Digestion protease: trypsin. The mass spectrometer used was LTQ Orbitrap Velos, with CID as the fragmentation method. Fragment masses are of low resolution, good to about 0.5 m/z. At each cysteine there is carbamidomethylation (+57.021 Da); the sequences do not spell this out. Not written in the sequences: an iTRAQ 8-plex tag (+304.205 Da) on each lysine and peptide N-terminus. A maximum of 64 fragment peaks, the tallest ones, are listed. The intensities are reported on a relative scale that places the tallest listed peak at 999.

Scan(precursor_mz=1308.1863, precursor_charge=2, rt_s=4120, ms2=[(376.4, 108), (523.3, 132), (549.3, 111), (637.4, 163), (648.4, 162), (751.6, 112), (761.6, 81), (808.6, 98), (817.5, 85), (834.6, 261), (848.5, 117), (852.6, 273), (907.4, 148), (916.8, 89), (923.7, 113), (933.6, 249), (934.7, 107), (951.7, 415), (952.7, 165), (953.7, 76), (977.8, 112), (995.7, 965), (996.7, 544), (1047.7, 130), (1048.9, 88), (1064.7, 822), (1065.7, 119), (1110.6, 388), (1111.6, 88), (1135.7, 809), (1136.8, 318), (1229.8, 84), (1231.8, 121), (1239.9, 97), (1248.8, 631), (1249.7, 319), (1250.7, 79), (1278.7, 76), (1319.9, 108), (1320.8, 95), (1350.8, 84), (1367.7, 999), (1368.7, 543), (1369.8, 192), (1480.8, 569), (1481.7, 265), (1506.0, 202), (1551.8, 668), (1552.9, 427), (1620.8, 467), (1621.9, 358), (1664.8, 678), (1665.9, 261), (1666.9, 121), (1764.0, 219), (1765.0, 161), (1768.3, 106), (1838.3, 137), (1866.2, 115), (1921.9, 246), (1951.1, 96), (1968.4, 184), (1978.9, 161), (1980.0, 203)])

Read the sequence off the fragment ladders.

The precursor ion (m/z 1308.1863, charge 2+) has a neutral mass of 2614.358 Da.

y series, reading in from the C-terminus, initial value water plus a proton (19.018):
y? 549.3: +530.3 = a gap (residues unknown)
y? 648.4: +99.1 = V
y? 761.6: +113.2 = L/I
y? 848.5: +86.9 = S
y? 995.7: +147.2 = F
y? 1110.6: +114.9 = D
y? 1367.7: +257.1 = a gap that fits A + W, or C(+57.02) + P, or E + Q, or R + T (order open)
y? 1480.8: +113.1 = L/I
y? 1551.8: +71.0 = A
y? 1664.8: +113.0 = L/I
y? 1764.0: +99.2 = V
MH+ - last y ion: 851.4 = a gap that fits D + K(+304.21), after taking off the terminal +304.21 (order open)

Here is the b series, read from the N-terminus and starting from a proton (1.007):
b1 376.4: +375.4 = A with the terminal +304.21
b2 523.3: +146.9 = F
b3 637.4: +114.1 = N
b? 751.6: +114.2 = tentatively N, or G + G
b? 852.6: +101.0 = T
b? 951.7: +99.1 = V
b? 1064.7: +113.0 = L/I
b? 1135.7: +71.0 = A
b? 1248.8: +113.1 = L/I
b? 1319.9: +71.1 = A
b? 1506.0: +186.1 = a gap that fits W, or A + D, or E + G, or S + V (order open)
b? 1620.8: +114.8 = D

So far the sequence reads AFN(114.2 Da)TVLALA(186.1 Da)DFSLV(530.3 Da), with masses in place of the unread parts. Each L may be isoleucine.

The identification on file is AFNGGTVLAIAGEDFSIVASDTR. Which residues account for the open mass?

114.2 = GG (calculated 114.043)
186.1 = GE (calculated 186.064)
530.3 = ASDTR (calculated 530.245)
Peptide mass: 2614.355 Da (calculated).

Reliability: 0.99
Assigned peaks: y5 at 549.3, y6 at 648.4, y7 at 761.6, y8 at 848.5, y9 at 995.7, y10 at 1110.6, y13 at 1367.7, y14 at 1480.8, y15 at 1551.8, y16 at 1664.8, y17 at 1764.0, b1 at 376.4, b2 at 523.3, b3 at 637.4, b5 at 751.6, b6 at 852.6, b7 at 951.7, b8 at 1064.7, b9 at 1135.7, b10 at 1248.8, b11 at 1319.9, b13 at 1506.0, b14 at 1620.8, y12-H2O at 1278.7, y13-NH3 at 1350.8, b6-H2O at 834.6, b7-H2O at 933.6, b8-NH3 at 1047.7, b10-NH3 at 1231.8, b17-NH3 at 1951.1, b7-H2O+i at 934.7, b7+i at 952.7, y9+i at 996.7, b8+i at 1065.7, y10+i at 1111.6, b9+i at 1136.8, b10+i at 1249.7, b11+i at 1320.8, y13+i at 1368.7, y14+i at 1481.7, y15+i at 1552.9, b14+i at 1621.9, y16+i at 1665.9, y17+i at 1765.0